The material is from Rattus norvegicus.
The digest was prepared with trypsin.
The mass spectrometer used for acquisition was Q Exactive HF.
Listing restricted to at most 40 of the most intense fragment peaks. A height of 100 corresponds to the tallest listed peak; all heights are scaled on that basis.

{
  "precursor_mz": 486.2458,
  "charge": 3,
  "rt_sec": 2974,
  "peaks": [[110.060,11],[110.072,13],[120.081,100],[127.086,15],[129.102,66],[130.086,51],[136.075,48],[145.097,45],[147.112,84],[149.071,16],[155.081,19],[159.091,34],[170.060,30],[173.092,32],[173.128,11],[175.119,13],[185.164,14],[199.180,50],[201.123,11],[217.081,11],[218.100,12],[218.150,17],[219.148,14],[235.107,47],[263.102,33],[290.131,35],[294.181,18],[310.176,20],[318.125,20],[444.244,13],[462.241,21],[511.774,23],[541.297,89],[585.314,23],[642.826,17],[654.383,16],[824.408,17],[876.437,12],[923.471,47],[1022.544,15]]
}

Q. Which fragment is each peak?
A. [(147.112, "y1 +K"), (294.181, "y2 +F"), (824.408, "y7"), (923.471, "y8 +V"), (462.241, "y8^2"), (1022.544, "y9 +V"), (511.774, "y9^2"), (585.314, "y10^2 +F"), (642.826, "y11^2 +D"), (173.092, "b2 +AT"), (129.102, "y1-H2O"), (130.086, "y1-NH3"), (155.081, "b2-H2O"), (145.097, "a2"), (217.081, "int(TD)"), (235.107, "int(DF-CO)"), (263.102, "int(DF)"), (120.081, "imm. F")]

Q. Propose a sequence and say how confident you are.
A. ATDFVVDRAGMFK 99%

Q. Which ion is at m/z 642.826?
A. m/z 642.826 = y11^2; the last 11 residues (DFVVDRAGMFK), charge 2+.

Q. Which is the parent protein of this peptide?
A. Isocitrate dehydrogenase [NADP], mitochondrial (Idh2, P56574), residues 181 to 193.

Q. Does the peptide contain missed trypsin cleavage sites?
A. Cleavage did not occur after R8; the total is 1.

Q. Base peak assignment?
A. m/z 120.081 is labelled imm. F, which refers to the immonium ion of phenylalanine.